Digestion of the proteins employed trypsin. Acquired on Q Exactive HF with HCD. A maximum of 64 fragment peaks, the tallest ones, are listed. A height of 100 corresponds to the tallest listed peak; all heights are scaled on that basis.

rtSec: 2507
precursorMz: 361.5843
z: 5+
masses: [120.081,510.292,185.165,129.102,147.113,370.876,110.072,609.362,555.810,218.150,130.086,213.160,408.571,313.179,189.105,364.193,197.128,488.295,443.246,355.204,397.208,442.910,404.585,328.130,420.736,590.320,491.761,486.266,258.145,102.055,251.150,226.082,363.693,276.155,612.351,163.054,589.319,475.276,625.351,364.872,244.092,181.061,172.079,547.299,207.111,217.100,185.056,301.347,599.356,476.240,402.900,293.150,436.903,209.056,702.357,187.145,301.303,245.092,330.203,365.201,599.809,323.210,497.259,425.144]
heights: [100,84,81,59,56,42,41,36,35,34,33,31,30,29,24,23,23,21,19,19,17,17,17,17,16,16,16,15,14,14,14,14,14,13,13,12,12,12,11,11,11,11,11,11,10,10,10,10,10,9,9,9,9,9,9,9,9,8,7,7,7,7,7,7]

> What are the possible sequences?
ENFSCLTRLDHNRAK
P(correct): 0.99

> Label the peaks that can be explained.
a1+ at 102.06, imm H at 110.07, imm F at 120.08, y1-H2O+ at 129.10, y1-NH3+ at 130.09, y1+ at 147.11, y2+ at 218.15, b2-H2O+ at 226.08, b2+ at 244.09, y5++ at 313.18, y9+++ at 370.88, y10+++ at 408.57, y11+++ at 442.91, y11+++ M+1 at 443.25, TRLD internal at 486.27, y4+ at 488.30, y9-NH3++ at 547.30, y9++ at 555.81, y10++ at 612.35, y5+ at 625.35

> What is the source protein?
Malate dehydrogenase, cytoplasmic (Mdh1, P14152), residues 150 to 164.

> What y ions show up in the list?
y1, y2, y4, y5, y9, y10 and y11.

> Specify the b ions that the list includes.
b2.